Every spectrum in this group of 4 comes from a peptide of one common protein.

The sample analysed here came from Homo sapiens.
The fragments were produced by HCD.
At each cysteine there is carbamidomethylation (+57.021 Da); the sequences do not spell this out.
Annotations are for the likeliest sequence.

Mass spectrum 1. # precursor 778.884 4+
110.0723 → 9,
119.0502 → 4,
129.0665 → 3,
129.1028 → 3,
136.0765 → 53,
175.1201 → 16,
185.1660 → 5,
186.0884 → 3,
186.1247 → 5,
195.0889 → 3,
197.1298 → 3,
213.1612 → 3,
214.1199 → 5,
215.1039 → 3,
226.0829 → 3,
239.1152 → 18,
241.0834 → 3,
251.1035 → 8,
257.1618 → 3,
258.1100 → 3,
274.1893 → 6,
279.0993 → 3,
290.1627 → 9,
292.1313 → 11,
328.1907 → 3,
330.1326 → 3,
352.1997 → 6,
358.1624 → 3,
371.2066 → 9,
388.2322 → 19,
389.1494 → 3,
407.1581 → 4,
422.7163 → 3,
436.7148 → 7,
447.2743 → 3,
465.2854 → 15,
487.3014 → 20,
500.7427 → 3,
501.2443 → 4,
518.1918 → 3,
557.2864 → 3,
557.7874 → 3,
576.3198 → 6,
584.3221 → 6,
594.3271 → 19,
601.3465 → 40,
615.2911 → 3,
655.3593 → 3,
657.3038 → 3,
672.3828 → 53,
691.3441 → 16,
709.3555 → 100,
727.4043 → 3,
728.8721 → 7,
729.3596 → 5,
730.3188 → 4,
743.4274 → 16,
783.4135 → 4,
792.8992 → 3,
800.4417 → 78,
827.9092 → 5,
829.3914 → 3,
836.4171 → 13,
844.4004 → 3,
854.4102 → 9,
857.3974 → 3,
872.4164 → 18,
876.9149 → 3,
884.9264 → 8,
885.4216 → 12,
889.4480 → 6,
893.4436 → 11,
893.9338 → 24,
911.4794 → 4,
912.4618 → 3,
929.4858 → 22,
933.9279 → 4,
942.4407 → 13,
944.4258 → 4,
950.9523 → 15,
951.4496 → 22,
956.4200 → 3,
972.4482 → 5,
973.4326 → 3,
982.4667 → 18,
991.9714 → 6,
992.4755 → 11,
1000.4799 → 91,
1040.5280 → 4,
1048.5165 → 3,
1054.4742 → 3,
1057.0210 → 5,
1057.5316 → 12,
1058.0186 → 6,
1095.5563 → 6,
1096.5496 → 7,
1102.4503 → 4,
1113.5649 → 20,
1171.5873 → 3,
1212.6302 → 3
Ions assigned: y1 at 175.1201, y2 at 274.1893, y3 at 388.2322, y4 at 487.3014, y5 at 601.3465, y6 at 672.3828, y7 at 743.4274, y8 at 800.4417, y9 at 929.4858, y11 at 1171.5873, y13++ at 728.8721, y14++ at 792.8992, y15++ at 836.4171, y16++ at 893.4436, y17++ at 950.9523, y19++ at 1057.0210, b2 at 239.1152, b3 at 352.1997, b4 at 465.2854, b5 at 594.3271, b6 at 709.3555, b7 at 872.4164, b7++ at 436.7148, b8 at 1000.4799, b8++ at 500.7427, b9 at 1113.5649, b9++ at 557.2864, b10 at 1212.6302, y2-NH3 at 257.1618, y3-NH3 at 371.2066, y5-NH3 at 584.3221, y6-NH3 at 655.3593, y8-NH3 at 783.4135, y9-H2O at 911.4794, y9-NH3 at 912.4618, y15-NH3++ at 827.9092, y16-NH3++ at 884.9264, y17-NH3++ at 942.4407, y18-NH3++ at 991.9714, y19-NH3++ at 1048.5165, b4-H2O at 447.2743, b5-H2O at 576.3198, b6-H2O at 691.3441, b7-H2O at 854.4102, b8-H2O at 982.4667, b9-H2O at 1095.5563, int(GA) at 129.0665, int(IV-CO) at 185.1660, int(AN) at 186.0884, int(NV-CO) at 186.1247, int(IV) at 213.1612, int(NV) at 214.1199, int(VD) at 215.1039, int(DY-CO) at 251.1035, int(QE) at 258.1100, int(DY) at 279.0993, int(YQ) at 292.1313, int(IVD) at 328.1907, int(LED) at 358.1624, int(DYQ) at 407.1581, int(SQRE) at 501.2443, imm. H at 110.0723, imm. Y at 136.0765, b9++ iso1 at 557.7874, y16-NH3++ iso1 at 885.4216, y17++ iso1 at 951.4496, y18-NH3++ iso1 at 992.4755, y19++ iso1 at 1057.5316
Peptide matches:
1) HTLLEDYQIVDNSQRENQEGAANVNVR (99%)

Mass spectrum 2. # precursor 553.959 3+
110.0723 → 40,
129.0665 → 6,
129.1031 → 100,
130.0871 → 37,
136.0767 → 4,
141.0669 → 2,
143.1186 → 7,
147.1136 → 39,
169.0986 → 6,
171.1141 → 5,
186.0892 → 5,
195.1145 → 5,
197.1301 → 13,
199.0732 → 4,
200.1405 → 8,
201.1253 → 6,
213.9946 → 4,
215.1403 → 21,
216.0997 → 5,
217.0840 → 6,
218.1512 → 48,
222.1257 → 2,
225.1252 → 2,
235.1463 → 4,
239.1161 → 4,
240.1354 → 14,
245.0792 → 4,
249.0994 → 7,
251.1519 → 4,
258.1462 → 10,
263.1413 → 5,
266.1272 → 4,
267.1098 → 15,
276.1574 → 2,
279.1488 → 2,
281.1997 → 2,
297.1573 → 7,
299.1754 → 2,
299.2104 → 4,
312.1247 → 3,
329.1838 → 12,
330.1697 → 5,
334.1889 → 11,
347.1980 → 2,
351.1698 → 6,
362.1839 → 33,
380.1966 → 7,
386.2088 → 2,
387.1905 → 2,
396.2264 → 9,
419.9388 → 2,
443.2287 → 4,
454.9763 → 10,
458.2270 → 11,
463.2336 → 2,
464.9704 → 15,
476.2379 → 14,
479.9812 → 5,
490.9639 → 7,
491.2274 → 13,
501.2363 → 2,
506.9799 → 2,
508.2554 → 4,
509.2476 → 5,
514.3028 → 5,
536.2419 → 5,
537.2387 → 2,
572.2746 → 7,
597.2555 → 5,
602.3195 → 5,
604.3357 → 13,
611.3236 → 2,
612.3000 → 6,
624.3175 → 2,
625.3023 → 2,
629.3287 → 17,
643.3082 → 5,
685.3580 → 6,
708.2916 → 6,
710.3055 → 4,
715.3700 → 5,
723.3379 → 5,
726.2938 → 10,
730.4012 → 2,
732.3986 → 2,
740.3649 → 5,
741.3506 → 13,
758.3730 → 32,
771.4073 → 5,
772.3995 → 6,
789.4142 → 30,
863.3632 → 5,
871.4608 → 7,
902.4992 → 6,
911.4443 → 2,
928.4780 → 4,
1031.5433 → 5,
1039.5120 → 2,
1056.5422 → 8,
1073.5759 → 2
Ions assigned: y1 at 147.1136, y2 at 218.1512, y3 at 347.1980, y4 at 476.2379, y5 at 604.3357, y6 at 732.3986, y7 at 789.4142, y8 at 902.4992, y9 at 1031.5433, y11++ at 624.3175, b3 at 299.2104, b5 at 514.3028, b6 at 629.3287, b7 at 758.3730, b8 at 871.4608, b9 at 928.4780, b10 at 1056.5422, y1-H2O at 129.1031, y1-NH3 at 130.0871, y2-H2O at 200.1405, y2-NH3 at 201.1253, y3-H2O at 329.1838, y3-NH3 at 330.1697, y4-H2O at 458.2270, y6-NH3 at 715.3700, y7-H2O at 771.4073, y7-H2O++ at 386.2088, b2-NH3 at 169.0986, b3-H2O at 281.1997, b4-NH3 at 396.2264, b6-H2O at 611.3236, b6-NH3 at 612.3000, b7-H2O at 740.3649, b7-NH3 at 741.3506, b9-NH3 at 911.4443, b10-NH3 at 1039.5120, int(GL-CO) at 143.1186, int(GL) at 171.1141, int(GQ) at 186.0892, int(TD-H2O) at 199.0732, int(NT) at 216.0997, int(TD) at 217.0840, int(KE-H2O) at 240.1354, int(DE) at 245.0792, int(KE) at 258.1462, int(LGQ) at 299.1754, int(KEE) at 387.1905, int(GQKE) at 443.2287
Peptide matches:
1) KGLNTDELGQKEEAK (99%)

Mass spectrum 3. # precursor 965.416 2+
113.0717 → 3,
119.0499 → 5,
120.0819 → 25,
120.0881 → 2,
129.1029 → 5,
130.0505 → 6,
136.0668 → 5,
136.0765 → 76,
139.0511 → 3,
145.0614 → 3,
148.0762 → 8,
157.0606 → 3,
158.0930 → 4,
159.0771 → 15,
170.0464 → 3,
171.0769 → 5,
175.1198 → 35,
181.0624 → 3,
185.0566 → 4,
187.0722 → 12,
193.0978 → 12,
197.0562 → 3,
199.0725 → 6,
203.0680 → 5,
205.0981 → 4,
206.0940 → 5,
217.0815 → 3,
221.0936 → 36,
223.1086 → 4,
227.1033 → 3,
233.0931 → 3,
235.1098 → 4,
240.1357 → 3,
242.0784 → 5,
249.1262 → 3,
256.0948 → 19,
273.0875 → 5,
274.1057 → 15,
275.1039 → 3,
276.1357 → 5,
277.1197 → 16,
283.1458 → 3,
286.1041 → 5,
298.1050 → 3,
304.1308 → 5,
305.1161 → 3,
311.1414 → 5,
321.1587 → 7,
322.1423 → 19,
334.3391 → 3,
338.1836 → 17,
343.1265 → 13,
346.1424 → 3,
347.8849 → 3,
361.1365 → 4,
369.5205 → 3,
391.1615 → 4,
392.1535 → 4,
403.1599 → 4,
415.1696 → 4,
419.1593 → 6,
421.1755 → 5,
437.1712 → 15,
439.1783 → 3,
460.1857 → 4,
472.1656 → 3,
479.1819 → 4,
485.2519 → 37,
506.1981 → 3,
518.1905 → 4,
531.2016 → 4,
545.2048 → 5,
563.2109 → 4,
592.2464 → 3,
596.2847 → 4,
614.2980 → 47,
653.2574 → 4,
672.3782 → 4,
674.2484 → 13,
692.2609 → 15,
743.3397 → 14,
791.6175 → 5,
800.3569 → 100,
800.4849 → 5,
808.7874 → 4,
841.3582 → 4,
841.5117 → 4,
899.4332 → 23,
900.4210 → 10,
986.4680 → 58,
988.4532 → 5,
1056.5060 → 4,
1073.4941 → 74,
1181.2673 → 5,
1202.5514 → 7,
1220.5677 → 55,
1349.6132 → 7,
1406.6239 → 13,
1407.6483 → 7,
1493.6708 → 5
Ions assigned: y1 at 175.1198, y2 at 338.1836, y3 at 485.2519, y4 at 614.2980, y5 at 743.3397, y6 at 800.3569, y7 at 899.4332, y8 at 986.4680, y9 at 1073.4941, y10 at 1220.5677, y11 at 1349.6132, y12 at 1406.6239, y13 at 1493.6708, b2 at 221.0936, b3 at 322.1423, b4 at 437.1712, y1-NH3 at 158.0930, y2-NH3 at 321.1587, y4-H2O at 596.2847, y10-H2O at 1202.5514, b3-H2O at 304.1308, b4-H2O at 419.1593, b5-H2O at 506.1981, b6-H2O at 563.2109, b7-H2O at 692.2609, a2 at 193.0978, int(SG) at 145.0614, int(GT) at 159.0771, int(DS-H2O) at 185.0566, int(GE) at 187.0722, int(TD-H2O) at 199.0725, int(DS) at 203.0680, int(TD) at 217.0815, int(FS) at 235.1098, int(EF-CO) at 249.1262, int(GTD-H2O) at 256.0948, int(GTD) at 274.1057, int(EF) at 277.1197, int(FY-CO) at 283.1458, int(FY) at 311.1414, int(GTDS) at 361.1365, int(SGEF) at 421.1755, imm. F at 120.0819, imm. Y at 136.0765
Peptide matches:
1) YGTDSGEFSSVGEEFYR (99%)

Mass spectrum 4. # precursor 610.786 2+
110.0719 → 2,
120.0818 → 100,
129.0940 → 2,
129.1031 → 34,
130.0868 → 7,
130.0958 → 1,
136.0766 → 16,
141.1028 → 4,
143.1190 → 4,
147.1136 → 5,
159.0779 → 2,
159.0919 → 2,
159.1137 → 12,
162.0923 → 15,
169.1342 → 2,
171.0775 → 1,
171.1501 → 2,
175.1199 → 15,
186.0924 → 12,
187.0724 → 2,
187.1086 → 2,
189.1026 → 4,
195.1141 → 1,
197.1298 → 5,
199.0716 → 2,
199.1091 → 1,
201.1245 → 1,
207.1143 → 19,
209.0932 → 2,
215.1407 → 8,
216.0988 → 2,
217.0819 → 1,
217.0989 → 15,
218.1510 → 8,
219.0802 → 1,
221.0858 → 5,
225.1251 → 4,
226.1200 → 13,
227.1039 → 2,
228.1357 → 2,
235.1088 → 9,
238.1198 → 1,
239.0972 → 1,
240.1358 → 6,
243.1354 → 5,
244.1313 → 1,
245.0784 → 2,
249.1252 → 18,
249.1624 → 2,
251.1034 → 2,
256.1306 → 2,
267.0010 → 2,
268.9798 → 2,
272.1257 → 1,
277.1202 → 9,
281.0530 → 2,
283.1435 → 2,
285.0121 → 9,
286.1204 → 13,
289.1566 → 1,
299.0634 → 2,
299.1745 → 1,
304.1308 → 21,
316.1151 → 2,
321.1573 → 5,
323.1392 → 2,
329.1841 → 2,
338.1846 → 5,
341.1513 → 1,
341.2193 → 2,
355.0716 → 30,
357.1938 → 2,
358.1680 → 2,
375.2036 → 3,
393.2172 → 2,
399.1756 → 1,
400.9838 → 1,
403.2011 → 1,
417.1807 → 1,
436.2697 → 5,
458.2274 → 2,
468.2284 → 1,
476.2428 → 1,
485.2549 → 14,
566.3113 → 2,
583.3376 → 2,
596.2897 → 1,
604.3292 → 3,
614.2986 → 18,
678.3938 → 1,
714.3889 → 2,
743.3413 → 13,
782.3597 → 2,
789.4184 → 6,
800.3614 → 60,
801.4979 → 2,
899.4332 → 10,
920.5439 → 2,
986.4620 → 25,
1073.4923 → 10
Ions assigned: y1 at 175.1199, y2 at 338.1846, y3 at 485.2549, y4 at 614.2986, y5 at 743.3413, y6 at 800.3614, y7 at 899.4332, y8 at 986.4620, y9 at 1073.4923, b2 at 235.1088, y2-NH3 at 321.1573, y3-NH3 at 468.2284, y4-H2O at 596.2897, y6-H2O at 782.3597, b2-H2O at 217.0989, b3-H2O at 304.1308, b4-H2O at 403.2011, a2 at 207.1143, int(GE-CO) at 159.0779, int(SV-CO) at 159.1137, int(GE) at 187.0724, int(SV) at 187.1086, int(SVG-H2O) at 226.1200, int(SVG) at 244.1313, int(EF-CO) at 249.1252, int(EF) at 277.1202, int(GEE) at 316.1151, imm. F at 120.0818, imm. Y at 136.0766
Peptide matches:
1) FSSVGEEFYR (99%)

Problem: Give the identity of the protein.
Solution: Spartin (SPART, Q8N0X7).

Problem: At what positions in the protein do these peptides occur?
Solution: KGLNTDELGQKEEAK (29-43), YGTDSGEFSSVGEEFYR (187-203), FSSVGEEFYR (194-203), HTLLEDYQIVDNSQRENQEGAANVNVR (622-648).

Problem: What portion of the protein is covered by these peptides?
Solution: In residues: 59 of 666, or 9%.